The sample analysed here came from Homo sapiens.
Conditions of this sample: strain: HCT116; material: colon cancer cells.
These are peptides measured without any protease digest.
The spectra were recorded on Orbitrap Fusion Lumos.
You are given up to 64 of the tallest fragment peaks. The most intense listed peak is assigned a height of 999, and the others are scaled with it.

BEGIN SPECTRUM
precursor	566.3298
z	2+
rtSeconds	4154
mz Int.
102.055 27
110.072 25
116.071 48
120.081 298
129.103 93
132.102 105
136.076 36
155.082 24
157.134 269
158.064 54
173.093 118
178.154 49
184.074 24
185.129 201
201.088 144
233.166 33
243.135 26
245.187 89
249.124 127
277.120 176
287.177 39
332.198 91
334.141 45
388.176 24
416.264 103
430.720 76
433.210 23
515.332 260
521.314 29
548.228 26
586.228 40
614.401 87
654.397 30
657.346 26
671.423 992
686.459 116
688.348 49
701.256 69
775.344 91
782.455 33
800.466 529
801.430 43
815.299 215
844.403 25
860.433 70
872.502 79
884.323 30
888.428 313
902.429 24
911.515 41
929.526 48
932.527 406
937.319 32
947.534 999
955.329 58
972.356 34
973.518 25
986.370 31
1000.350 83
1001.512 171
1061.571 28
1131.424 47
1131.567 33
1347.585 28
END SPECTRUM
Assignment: ALFEGVVRQI
Match confidence: near certain, 99%
Modified residues: none | Chemical formula: C52H86N14O14 | Matched intensity: 60% | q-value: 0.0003 | Source protein: GTP-binding protein RAD (RRAD, P55042) | Protein positions: 242-251 | Taxon: Homo sapiens
Annotation:
| m/z | ion |
|---|---|
| 132.102 | y1+ |
| 416.264 | y3+ |
| 515.332 | y4+ |
| 614.401 | y5+ |
| 671.423 | y6+ |
| 800.466 | y7+ |
| 947.534 | y8+ |
| 185.129 | b2+ |
| 332.198 | b3+ |
| 872.502 | b8+ |
| 243.135 | y2-NH3+ |
| 654.397 | y6-NH3+ |
| 782.455 | y7-H2O+ |
| 929.526 | y8-H2O+ |
| 157.134 | a2+ |
| 249.124 | FE-CO internal |
| 277.120 | FE internal |
| 334.141 | FEG internal |
| 433.210 | FEGV internal |
| 102.055 | imm. E |
| 120.081 | imm. F |
Likely also present: AEMDARTILL, charge 2, m/z 566.81; its peaks: b2+ 201.088, y2+ 245.187, y6+ 686.459, b7+ 775.344, b8+ 888.428, y8+ 932.527, b9+ 1001.512, y9+ 1061.571